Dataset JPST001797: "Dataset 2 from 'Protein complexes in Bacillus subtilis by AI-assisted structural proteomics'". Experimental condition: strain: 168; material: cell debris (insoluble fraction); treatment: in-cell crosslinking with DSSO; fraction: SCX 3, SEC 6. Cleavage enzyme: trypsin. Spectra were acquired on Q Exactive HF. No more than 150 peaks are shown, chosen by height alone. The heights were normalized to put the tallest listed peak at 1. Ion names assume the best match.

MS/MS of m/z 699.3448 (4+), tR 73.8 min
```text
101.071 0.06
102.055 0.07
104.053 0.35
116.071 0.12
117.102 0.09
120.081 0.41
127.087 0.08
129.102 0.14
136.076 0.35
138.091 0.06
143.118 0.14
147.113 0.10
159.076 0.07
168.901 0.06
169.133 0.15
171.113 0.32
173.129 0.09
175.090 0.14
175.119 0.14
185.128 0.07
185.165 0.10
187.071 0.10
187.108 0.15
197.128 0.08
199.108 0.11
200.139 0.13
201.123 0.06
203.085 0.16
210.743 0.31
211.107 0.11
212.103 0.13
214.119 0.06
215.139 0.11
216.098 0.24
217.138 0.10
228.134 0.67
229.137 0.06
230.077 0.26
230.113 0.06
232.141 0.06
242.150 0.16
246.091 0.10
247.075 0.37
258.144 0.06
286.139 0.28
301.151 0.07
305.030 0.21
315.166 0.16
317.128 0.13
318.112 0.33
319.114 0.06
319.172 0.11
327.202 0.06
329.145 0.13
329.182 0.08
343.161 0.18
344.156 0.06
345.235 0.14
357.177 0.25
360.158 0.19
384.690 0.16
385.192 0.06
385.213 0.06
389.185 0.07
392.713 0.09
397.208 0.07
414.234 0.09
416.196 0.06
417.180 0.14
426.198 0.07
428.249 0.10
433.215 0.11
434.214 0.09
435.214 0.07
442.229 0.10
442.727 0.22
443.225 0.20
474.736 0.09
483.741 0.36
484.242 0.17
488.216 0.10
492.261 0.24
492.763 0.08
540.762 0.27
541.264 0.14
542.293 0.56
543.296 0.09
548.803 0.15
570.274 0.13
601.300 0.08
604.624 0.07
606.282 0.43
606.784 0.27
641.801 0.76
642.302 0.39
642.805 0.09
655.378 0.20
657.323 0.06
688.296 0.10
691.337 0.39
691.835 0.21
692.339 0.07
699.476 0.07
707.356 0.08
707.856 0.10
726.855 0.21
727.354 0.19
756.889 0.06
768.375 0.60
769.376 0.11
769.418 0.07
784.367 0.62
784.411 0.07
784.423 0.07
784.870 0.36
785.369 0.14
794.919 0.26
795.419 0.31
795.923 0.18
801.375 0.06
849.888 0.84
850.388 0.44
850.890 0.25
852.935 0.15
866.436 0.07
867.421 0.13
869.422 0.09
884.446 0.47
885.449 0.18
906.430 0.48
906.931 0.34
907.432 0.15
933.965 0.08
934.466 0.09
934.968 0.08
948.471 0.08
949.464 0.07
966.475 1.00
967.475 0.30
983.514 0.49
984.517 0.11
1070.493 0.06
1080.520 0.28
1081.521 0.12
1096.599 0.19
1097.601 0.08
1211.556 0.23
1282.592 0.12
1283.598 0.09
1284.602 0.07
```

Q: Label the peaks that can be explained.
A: 101.071 = imm Q | 104.053 = imm M | 143.118 = int(AV-CO) | 159.076 = int(DA-CO) | 171.113 = int(AV) | 175.090 = int(AM-CO) | 175.119 = y1 | 187.071 = int(DA) | 199.108 = int(PT) | 200.139 = a2 | 203.085 = int(AM) | 211.107 = b2-NH3 | 212.103 = int(NP) | 214.119 = int(NV) | 216.098 = int(TN) | 228.134 = b2 | 229.137 = b2+i | 230.077 = int(ND) | 230.113 = int(QT) | 242.150 = int(AVA) | 246.091 = int(MN) | 247.075 = int(MD) | 286.139 = int(DAV) | 315.166 = int(TNV) | 317.128 = int(AMN) | 318.112 = int(MDA) | 319.114 = int(MDA)+i | 319.172 = y3 | 327.202 = int(NVL) | 329.145 = int(NDV) | 329.182 = b3 | 343.161 = int(LND) | 344.156 = int(QTN) | 357.177 = int(DAVA) | 360.158 = int(IMD) | 384.690 = y7^2 | 385.192 = y7^2+i | 397.208 = int(PTPT) | 416.196 = int(VAMN) | 417.180 = int(MDAV) | 426.198 = b4-NH3 | 428.249 = int(TNVL) | 433.215 = y4 | 442.229 = int(VLND) | 443.225 = int(QTNV) | 474.736 = y9-H2O^2 | 483.741 = y9^2 | 484.242 = y9^2+i | 540.762 = y10^2 | 541.264 = y10^2+i | 542.293 = b5 | 543.296 = b5+i | 570.274 = y5 | 604.624 = y17^3 | 606.282 = y11^2 | 606.784 = y11^2+i | 641.801 = y12^2 | 642.302 = y12^2+i | 642.805 = y12^2+2i | 655.378 = b6 | 691.337 = y13^2 | 691.835 = y13^2+i | 692.339 = y13^2+2i | 726.855 = y14^2 | 727.354 = y14^2+i | 768.375 = y7 | 769.376 = y7+i | 769.418 = b7 | 784.367 = y15^2 | 784.870 = y15^2+i | 785.369 = y15^2+2i | 849.888 = y16^2 | 850.388 = y16^2+i | 850.890 = y16^2+2i | 866.436 = b8-H2O | 867.421 = b8-NH3 | 869.422 = y8 | 884.446 = b8 | 885.449 = b8+i | 906.430 = y17^2 | 906.931 = y17^2+i | 907.432 = y17^2+2i | 948.471 = y9-H2O | 966.475 = y9 | 967.475 = y9+i | 983.514 = b9 | 984.517 = b9+i | 1070.493 = y20^2 | 1080.520 = y10 | 1081.521 = y10+i | 1096.599 = b10 | 1097.601 = b10+i | 1211.556 = y11 | 1282.592 = y12 | 1283.598 = y12+i | 1284.602 = y12+2i

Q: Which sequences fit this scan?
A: VQTNVLNDVIMDAVAMNPTPTHNGSR (prob. 0.99)

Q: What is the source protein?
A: GTPase Der (der, P50743), residues 354 to 379.